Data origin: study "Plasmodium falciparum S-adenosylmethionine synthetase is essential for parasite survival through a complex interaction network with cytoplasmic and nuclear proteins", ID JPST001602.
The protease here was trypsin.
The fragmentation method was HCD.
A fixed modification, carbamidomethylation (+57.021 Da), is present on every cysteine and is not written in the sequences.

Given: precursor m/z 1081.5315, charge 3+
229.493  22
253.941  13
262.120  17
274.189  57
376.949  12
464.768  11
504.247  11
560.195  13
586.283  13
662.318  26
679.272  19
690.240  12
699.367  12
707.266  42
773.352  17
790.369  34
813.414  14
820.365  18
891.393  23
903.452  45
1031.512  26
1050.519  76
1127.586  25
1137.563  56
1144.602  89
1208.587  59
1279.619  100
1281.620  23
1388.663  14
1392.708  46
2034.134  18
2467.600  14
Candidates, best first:
#1 DKNDILNFAIPMGCNFIAASFIQSADDVR 0.99
Modified residues: only the fixed ones
Theoretical neutral mass: 3241.5536 Da
Intensity explained: 80%
Backbone bonds with an ion: 15 of 28
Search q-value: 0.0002
Order not fixed by the main ion series: D1-I5, F8-A9, P11-F16, S24-A25, V28-R29
Peaks accounted for:
229.493  22 [unassigned]
253.941  13 [unassigned]
262.120  17 [int(NF)]
274.189  57 [y2]
376.949  12 [unassigned]
464.768  11 [unassigned]
504.247  11 [y4]
560.195  13 [int(PMGCN)]
586.283  13 [b5]
662.318  26 [y6]
679.272  19 [unassigned]
690.240  12 [unassigned]
699.367  12 [b6]
707.266  42 [int(PMGCNF)]
773.352  17 [y7-NH3]
790.369  34 [y7]
813.414  14 [b7]
820.365  18 [unassigned]
891.393  23 [unassigned]
903.452  45 [y8]
1031.512  26 [b9]
1050.519  76 [y9]
1127.586  25 [b10-NH3]
1137.563  56 [y10]
1144.602  89 [b10]
1208.587  59 [y11]
1279.619  100 [y12]
1281.620  23 [unassigned]
1388.663  14 [unassigned]
1392.708  46 [y13]
2034.134  18 [unassigned]
2467.600  14 [unassigned]